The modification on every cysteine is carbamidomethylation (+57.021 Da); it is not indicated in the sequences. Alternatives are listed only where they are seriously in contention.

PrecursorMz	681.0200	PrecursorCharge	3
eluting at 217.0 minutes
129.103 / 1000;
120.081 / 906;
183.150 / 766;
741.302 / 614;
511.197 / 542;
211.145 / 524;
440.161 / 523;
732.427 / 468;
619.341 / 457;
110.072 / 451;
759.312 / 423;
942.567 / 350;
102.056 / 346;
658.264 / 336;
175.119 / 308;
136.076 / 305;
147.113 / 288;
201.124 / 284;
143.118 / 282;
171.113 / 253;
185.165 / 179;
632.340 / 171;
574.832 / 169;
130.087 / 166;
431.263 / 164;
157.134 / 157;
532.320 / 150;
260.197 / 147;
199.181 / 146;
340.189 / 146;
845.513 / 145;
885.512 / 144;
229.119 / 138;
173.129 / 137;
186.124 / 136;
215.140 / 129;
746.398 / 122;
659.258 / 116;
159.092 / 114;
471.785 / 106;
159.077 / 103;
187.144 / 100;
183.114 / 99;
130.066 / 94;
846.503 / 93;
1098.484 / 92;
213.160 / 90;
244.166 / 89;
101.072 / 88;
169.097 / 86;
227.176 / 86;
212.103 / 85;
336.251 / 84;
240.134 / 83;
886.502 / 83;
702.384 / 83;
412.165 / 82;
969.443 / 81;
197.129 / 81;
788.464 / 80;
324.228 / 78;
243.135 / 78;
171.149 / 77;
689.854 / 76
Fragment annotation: {"147.113": "y1+ +K", "260.197": "y2+ +L", "431.263": "y4+ +GN", "619.341": "y6+ +ST", "732.427": "y7+ +L", "845.513": "y8+ +L", "942.567": "y9+ +P", "471.785": "y9++", "659.258": "b5+", "129.103": "y1-H2O+", "130.087": "y1-NH3+", "324.228": "int PLL", "340.189": "int PLE", "102.056": "imm(E)", "110.072": "imm(H)", "120.081": "imm(F)"}
Candidate: (+43.01)-MEHAFTPLEPLLSTGNLK, probability 0.90
Elemental formula: C91H145N23O28S | Precursor mass error: +1.5 ppm | Explained intensity: 37% | Source protein: Thiamine pyrophosphokinase 1 (TPK1, Q9H3S4) | Position in protein: 1-18 | Measured neutral mass: 2040.038 Da

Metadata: Organism of origin: Homo sapiens. Experimental condition: material: peripheral blood mononuclear cells; treatment: untreated control; extract: cytoplasmic proteins; method: LC-MS/MS, Q Exactive. Proteins were cut into peptides with trypsin. Fragmentation technique: HCD.